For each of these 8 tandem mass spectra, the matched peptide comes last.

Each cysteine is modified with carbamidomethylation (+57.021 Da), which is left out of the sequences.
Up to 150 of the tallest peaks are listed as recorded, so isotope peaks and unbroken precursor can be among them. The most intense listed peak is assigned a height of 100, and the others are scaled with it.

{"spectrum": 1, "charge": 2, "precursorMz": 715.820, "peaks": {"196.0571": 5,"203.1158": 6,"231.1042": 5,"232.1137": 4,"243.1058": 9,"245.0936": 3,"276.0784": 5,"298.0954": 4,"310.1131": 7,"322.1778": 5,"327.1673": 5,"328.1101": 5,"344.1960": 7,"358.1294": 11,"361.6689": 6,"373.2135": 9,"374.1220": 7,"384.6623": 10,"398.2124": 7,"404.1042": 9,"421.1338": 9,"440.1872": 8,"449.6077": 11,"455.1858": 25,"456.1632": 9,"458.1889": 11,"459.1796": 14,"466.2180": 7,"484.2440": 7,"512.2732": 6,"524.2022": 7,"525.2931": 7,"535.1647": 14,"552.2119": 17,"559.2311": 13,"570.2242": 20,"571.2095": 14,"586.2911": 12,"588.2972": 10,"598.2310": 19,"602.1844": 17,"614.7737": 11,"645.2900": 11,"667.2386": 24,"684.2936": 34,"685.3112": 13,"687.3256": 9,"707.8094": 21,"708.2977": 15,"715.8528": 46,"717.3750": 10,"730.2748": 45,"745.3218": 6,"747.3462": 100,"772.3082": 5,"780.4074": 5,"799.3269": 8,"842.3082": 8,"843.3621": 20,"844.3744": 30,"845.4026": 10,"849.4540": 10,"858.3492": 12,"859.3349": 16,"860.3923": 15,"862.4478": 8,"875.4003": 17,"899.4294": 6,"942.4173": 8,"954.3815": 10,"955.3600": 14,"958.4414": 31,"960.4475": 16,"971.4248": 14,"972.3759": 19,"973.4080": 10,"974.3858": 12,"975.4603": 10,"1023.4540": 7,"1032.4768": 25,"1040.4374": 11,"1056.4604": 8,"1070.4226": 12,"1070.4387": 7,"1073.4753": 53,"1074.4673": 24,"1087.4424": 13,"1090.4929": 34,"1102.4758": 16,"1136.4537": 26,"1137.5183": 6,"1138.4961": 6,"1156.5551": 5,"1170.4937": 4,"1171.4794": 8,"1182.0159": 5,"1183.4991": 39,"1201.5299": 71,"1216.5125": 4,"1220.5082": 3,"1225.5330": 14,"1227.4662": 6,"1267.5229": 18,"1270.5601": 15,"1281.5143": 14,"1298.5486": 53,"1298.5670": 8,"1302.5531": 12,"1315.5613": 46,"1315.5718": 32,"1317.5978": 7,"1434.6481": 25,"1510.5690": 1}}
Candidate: VMIKCDPNDQNP
Posterior probability: 99%
Explained intensity: 31%
Protein's organism: Mus musculus
Assignments: 684.2936 y6, 799.3269 y7, 1087.4424 y9, 344.1960 b3, 747.3462 b6, 958.4414 b8, 1073.4753 b9, 1201.5299 b10, 1315.5718 b11, 455.1858 y4-H2O, 456.1632 y4-NH3, 570.2242 y5-NH3, 1070.4226 y9-NH3, 1183.4991 y10-NH3, 1056.4604 b9-NH3, 1298.5486 b11-NH3

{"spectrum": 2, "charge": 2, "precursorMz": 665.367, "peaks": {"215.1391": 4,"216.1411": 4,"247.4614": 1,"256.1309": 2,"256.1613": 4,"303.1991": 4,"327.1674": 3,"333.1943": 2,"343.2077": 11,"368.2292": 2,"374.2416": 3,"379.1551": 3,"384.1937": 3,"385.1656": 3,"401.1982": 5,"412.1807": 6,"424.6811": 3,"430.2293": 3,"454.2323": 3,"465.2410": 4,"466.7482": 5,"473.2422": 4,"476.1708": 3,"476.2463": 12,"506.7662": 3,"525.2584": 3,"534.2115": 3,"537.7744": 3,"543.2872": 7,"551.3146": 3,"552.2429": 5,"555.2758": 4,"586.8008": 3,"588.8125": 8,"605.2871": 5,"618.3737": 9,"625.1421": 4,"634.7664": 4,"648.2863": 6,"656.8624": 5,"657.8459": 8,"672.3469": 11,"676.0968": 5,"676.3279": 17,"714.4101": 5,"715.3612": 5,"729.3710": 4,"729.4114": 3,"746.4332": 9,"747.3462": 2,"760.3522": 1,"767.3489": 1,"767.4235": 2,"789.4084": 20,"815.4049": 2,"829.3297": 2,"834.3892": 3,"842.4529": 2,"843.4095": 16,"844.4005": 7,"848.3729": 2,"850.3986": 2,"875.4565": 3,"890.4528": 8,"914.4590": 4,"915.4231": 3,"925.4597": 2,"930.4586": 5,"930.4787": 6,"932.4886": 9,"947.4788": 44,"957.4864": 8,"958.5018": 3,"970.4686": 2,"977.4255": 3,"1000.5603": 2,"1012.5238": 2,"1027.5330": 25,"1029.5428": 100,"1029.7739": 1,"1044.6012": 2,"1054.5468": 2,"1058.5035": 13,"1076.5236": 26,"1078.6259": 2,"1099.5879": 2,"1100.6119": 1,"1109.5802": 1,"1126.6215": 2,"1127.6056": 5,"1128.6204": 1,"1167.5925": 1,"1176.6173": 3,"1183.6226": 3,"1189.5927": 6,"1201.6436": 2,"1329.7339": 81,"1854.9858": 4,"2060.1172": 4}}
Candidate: RLCIEGNIAVGK
Posterior probability: 90%
Explained intensity: 23%
Protein's organism: Mus musculus
Assignments: 303.1991 y3, 374.2416 y4, 430.2293 b3, 672.3469 b5, 729.3710 b6, 843.4095 b7, 1027.5330 b9, 1126.6215 b10, 1183.6226 b11, 1109.5802 b10-NH3, 656.8624 precursor-NH3++, 1329.7339 precursor

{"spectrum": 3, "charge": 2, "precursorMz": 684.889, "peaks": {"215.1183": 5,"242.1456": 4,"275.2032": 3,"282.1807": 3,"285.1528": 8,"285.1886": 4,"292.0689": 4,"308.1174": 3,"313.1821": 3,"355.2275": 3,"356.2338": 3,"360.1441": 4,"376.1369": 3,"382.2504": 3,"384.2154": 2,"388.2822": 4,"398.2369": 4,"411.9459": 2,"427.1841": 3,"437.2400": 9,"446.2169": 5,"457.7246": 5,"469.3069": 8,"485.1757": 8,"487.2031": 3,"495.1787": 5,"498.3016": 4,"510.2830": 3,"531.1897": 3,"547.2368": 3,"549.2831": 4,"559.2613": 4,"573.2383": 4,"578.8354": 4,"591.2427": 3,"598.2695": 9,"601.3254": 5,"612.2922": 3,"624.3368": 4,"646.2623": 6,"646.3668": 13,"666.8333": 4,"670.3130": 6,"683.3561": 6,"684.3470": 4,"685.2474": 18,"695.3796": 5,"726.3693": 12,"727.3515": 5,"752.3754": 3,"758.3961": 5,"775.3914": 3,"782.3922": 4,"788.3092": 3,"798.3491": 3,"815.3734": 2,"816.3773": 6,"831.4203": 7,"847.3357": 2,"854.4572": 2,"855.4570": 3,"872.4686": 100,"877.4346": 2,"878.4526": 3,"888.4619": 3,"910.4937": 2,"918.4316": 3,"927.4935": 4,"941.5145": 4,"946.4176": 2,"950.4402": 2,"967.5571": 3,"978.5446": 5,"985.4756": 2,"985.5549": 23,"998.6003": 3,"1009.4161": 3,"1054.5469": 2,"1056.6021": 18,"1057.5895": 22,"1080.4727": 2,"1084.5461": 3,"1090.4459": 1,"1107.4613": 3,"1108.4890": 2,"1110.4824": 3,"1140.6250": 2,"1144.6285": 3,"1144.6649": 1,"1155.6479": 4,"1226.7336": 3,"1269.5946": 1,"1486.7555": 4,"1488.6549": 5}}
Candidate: AAAVALPEEELKK
Posterior probability: 99%
Explained intensity: 37%
Protein's organism: Mus musculus
Assignments: 275.2032 y2, 388.2822 y3, 646.3668 y5, 872.4686 y7, 985.5549 y8, 1056.6021 y9, 1155.6479 y10, 313.1821 b4, 384.2154 b5, 758.3961 y6-NH3, 854.4572 y7-H2O, 855.4570 y7-NH3, 967.5571 y8-H2O, 285.1886 a4, 242.1456 internal AAV, 355.2275 internal AVAL

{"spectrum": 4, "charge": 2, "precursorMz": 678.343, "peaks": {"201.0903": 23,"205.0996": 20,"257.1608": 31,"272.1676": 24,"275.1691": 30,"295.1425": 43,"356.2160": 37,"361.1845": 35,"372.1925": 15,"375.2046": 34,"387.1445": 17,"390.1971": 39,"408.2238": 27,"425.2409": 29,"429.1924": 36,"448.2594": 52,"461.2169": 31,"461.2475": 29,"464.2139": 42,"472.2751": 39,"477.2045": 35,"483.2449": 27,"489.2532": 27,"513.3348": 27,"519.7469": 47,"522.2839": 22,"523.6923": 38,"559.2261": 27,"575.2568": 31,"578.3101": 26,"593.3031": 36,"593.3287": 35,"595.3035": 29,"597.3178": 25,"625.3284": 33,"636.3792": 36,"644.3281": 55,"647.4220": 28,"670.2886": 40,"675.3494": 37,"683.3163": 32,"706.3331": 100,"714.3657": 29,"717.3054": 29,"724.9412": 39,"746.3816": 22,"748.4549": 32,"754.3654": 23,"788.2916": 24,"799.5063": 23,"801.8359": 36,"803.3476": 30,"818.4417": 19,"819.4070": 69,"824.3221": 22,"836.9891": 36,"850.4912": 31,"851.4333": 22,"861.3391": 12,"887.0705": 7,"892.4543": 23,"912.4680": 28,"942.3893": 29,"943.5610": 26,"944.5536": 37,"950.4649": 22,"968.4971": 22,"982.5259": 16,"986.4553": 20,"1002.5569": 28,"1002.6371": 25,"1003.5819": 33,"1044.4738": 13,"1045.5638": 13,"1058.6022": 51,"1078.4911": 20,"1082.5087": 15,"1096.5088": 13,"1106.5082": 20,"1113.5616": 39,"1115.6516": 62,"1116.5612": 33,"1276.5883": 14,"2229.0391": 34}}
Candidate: ELFFINMWQK
Posterior probability: 99%
Explained intensity: 16%
Protein's organism: Mus musculus
Assignments: 275.1691 y2, 461.2475 y3, 706.3331 y5, 819.4070 y6, 1113.5616 y8, 390.1971 b3, 257.1608 y2-H2O, 575.2568 y4-NH3, 1096.5088 y8-NH3, 372.1925 b3-H2O, 746.3816 b6-H2O

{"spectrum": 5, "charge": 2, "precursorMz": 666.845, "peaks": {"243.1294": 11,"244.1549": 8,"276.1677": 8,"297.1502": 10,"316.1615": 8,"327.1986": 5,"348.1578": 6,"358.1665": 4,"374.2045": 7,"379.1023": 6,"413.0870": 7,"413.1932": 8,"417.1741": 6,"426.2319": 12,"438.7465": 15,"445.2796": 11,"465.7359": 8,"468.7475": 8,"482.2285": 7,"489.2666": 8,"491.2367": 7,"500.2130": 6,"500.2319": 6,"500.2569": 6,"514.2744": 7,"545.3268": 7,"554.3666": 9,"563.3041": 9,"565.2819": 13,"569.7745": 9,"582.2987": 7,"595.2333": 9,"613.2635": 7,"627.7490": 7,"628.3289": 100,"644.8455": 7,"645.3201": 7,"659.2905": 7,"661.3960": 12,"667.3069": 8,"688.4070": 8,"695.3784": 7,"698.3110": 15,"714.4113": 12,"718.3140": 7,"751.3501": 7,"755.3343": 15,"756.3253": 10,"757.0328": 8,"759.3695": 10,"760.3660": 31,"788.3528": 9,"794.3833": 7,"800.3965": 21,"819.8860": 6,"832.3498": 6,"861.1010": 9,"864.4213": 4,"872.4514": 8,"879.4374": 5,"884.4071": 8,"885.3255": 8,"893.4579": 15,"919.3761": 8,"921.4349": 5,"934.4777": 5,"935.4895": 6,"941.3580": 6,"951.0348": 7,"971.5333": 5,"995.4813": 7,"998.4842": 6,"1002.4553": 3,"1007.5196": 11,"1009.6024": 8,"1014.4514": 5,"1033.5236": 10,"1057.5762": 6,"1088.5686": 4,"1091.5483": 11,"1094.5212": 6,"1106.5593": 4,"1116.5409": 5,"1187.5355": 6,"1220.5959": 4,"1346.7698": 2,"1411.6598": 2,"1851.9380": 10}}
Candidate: LEFALMPPTEGK
Posterior probability: 90%
Explained intensity: 16%
Protein's organism: Mus musculus
Assignments: 628.3289 y6, 759.3695 y7, 872.4514 y8, 243.1294 b2

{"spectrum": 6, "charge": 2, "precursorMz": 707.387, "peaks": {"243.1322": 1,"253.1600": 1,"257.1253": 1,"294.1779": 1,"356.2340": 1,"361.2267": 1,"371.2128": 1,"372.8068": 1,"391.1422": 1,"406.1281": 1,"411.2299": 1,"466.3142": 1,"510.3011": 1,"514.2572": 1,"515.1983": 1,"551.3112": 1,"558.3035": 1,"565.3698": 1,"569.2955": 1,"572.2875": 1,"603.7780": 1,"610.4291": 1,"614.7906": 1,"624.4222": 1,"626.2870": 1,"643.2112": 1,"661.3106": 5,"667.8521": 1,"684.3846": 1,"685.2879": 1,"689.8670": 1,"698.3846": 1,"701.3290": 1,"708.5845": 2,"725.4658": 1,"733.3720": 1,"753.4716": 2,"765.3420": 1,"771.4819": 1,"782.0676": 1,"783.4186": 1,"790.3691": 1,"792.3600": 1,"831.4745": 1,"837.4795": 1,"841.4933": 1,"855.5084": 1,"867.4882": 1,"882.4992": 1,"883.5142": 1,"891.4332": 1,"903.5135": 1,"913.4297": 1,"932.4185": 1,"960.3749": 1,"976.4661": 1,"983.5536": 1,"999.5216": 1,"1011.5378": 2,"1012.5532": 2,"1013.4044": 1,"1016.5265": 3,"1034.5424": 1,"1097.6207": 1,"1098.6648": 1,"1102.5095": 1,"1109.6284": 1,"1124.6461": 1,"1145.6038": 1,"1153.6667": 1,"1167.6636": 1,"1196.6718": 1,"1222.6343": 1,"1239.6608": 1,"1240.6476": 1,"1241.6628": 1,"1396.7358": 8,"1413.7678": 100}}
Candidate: RIQLLEEELDR
Posterior probability: 90%
Explained intensity: 70%
Protein's organism: Mus musculus
Assignments: 661.3106 y5, 790.3691 y6, 1016.5265 y8, 624.4222 b5, 753.4716 b6, 882.4992 b7, 1011.5378 b8, 1124.6461 b9, 1239.6608 b10, 514.2572 y4-H2O, 1240.6476 y10-NH3, 1222.6343 b10-NH3, 725.4658 a6, 983.5536 a8, 698.3846 precursor-H2O++, 1413.7678 precursor

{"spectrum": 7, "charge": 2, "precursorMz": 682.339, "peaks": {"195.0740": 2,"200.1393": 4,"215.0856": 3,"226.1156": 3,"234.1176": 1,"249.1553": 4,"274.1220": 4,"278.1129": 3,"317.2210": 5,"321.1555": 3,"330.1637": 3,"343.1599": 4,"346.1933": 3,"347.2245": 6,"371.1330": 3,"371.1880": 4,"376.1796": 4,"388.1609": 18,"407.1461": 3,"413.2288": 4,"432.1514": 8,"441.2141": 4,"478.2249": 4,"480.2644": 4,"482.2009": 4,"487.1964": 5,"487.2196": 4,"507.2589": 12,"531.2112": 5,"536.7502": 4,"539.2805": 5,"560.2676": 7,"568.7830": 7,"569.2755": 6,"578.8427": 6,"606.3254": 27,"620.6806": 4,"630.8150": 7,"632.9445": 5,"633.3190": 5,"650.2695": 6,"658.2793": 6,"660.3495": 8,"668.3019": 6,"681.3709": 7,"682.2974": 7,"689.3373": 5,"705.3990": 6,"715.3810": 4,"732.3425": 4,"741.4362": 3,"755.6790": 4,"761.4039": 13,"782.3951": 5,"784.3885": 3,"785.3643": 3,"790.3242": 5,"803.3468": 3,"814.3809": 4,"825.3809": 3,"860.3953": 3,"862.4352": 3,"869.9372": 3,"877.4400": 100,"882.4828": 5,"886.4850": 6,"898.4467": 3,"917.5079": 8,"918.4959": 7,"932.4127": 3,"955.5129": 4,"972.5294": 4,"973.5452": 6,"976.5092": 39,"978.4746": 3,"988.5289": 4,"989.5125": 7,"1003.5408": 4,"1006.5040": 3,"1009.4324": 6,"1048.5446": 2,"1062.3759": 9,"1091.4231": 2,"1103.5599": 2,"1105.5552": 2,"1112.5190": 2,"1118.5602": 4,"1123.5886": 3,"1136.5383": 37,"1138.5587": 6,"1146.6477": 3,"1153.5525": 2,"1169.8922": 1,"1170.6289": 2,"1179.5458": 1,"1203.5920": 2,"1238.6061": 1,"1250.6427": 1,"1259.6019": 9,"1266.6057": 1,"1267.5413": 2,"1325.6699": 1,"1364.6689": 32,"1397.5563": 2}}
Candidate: NLCVGDVVCLSK
Posterior probability: 99%
Explained intensity: 42%
Protein's organism: Mus musculus
Assignments: 347.2245 y3, 507.2589 y4, 606.3254 y5, 705.3990 y6, 877.4400 y8, 976.5092 y9, 1136.5383 y10, 568.7830 y10++, 388.1609 b3, 560.2676 y10-NH3++, 371.1330 b3-NH3, 1112.5190 b10-H2O, 200.1393 a2, 274.1220 internal LC, 371.1880 internal VGDV, 432.1514 internal CVGD

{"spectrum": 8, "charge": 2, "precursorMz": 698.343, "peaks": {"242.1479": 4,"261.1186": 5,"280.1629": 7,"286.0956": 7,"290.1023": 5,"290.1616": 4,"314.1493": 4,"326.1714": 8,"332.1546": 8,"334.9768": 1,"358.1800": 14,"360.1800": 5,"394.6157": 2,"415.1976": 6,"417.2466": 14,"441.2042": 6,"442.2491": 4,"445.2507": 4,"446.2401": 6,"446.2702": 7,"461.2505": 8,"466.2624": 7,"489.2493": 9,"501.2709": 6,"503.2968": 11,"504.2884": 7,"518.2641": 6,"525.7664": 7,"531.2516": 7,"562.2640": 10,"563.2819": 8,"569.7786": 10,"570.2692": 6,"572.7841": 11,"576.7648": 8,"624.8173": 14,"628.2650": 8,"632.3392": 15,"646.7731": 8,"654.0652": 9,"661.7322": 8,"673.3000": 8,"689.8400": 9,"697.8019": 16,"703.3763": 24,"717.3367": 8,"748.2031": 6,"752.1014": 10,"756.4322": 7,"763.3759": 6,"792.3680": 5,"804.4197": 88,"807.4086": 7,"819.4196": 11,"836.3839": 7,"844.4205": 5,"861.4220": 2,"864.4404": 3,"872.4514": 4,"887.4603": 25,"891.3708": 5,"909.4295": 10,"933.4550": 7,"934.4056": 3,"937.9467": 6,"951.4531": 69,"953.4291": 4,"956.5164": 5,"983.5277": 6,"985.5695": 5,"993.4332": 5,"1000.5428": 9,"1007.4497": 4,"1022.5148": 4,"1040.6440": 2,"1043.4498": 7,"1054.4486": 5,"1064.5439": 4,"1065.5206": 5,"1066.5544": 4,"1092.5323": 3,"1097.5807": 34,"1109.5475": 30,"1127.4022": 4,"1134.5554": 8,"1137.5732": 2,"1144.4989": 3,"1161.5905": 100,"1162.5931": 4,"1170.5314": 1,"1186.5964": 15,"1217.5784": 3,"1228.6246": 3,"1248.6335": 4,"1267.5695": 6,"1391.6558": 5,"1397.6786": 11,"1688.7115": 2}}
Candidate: FSPLM(ox)TAEGLGTR
Posterior probability: 90%
Explained intensity: 45%
Protein's organism: Mus musculus
Assignments: 446.2702 y4, 503.2968 y5, 632.3392 y6, 703.3763 y7, 804.4197 y8, 951.4531 y9, 1064.5439 y10, 1161.5905 y11, 1248.6335 y12, 624.8173 y12++, 332.1546 b3, 445.2507 b4, 887.4603 y9-CH4SO, 933.4550 y9-H2O, 1000.5428 y10-CH4SO, 572.7841 y11-NH3++, 314.1493 b3-H2O, 689.8400 precursor-NH3++, 358.1800 internal PLM(ox), 1162.5931 y11 13C

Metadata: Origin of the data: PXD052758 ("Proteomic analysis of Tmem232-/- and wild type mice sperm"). Sampled organism(s): Mus musculus. Enzymatic digestion was performed using trypsin. Acquisition instrument: timsTOF Pro. Fragment m/z values are singly charged equivalents where a charge could be assigned, and as recorded otherwise.